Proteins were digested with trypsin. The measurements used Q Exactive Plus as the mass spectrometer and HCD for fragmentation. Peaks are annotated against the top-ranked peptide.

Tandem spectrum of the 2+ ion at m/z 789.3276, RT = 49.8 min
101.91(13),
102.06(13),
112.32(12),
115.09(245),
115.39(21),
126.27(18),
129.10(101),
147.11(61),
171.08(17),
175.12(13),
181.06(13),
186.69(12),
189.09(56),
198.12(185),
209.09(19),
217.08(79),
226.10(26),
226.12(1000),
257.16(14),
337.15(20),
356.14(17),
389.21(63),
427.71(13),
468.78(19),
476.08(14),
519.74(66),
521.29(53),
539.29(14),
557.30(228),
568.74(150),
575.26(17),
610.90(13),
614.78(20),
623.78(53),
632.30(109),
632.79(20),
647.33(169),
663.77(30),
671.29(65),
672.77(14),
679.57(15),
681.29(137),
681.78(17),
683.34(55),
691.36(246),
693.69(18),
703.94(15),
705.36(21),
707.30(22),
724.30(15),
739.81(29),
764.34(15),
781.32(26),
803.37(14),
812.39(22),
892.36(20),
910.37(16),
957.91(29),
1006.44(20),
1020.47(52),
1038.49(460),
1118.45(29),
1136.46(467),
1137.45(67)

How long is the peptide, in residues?
Length: 15 residues.

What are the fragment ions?
y1 +K 147.11; y4 +GGQ 389.21; y6 +PA 557.30; y7 +S[Phospho] 724.30; y8 +G 781.32; y9 +E 910.37; y11 +PE 1136.46; y11^2 568.74; y13^2 +PQ 681.29; b2 +SE 217.08; y1-H2O 129.10; y2-H2O 257.16; y8-H3PO4 683.34; y9-H3PO4 812.39; y9-H2O 892.36; y11-H3PO4 1038.49; y11-H2O 1118.45; y11-H3PO4^2 519.74; y13-H3PO4^2 632.30; y13-NH3^2 672.77; a2 189.09; int(PQ-CO) 198.12; int(PQ) 226.12; int(PEE) 356.14; imm E 102.06

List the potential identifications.
SEPQPEEGS[Phospho]PAGGQK (confidence 0.99)

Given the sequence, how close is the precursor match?
Error 0.0 ppm vs. calculated m/z 789.3276.

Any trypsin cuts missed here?
Missed cleavages: none.